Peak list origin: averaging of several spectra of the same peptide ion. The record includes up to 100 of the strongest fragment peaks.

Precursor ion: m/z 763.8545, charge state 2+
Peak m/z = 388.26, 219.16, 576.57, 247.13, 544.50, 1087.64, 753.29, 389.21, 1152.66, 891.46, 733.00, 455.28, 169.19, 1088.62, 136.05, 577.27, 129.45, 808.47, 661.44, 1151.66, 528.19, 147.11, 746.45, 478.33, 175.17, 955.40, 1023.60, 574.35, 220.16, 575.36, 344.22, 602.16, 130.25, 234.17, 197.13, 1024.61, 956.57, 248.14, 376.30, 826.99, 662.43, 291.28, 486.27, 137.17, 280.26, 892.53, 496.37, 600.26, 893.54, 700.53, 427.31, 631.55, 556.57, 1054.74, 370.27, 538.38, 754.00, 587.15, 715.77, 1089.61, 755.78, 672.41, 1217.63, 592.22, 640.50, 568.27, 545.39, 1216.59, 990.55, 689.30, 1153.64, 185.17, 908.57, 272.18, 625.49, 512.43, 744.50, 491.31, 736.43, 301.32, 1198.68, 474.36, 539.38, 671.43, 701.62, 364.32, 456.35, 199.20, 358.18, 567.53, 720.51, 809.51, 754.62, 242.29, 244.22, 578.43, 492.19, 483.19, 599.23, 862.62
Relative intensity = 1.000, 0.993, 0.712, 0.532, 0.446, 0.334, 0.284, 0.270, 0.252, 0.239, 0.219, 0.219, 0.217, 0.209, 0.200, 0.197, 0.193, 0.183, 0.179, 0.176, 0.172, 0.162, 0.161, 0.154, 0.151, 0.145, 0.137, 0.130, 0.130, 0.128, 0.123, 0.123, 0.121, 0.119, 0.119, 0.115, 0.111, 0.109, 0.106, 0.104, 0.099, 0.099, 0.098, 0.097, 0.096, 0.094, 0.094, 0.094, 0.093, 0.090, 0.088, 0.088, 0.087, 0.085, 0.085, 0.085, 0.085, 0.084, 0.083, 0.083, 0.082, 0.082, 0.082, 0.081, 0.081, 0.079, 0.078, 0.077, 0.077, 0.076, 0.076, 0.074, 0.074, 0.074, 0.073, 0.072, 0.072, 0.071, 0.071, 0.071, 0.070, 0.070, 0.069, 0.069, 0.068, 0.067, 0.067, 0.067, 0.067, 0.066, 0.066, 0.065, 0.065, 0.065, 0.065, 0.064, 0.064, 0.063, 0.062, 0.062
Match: FVEPVM(+15.99)M(+15.99)SWPGSK - confident
Calculated monoisotopic mass: 1525.6945 Da | Explained intensity: 43%
Annotated peaks:
147.11 → y1
219.16 → a2
234.17 → y2
247.13 → b2
291.28 → y3
358.18 → b3-H2O
370.27 → y4-H2O
376.30 → b3
388.26 → y4
389.21 → y4 13C
455.28 → b4-H2O
456.35 → b4-H2O 13C
478.33 → y8 2+
544.50 → a5
574.35 → y5
576.57 → y10 2+
661.44 → y6
662.43 → y6 13C
808.47 → y7
809.51 → y7 13C
955.40 → y8
956.57 → y8 13C
1151.66 → y10

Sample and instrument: The specimen is from Zea mays. Note that fragmentation was by HCD. The fragment scans are low resolution (about ±0.5 m/z).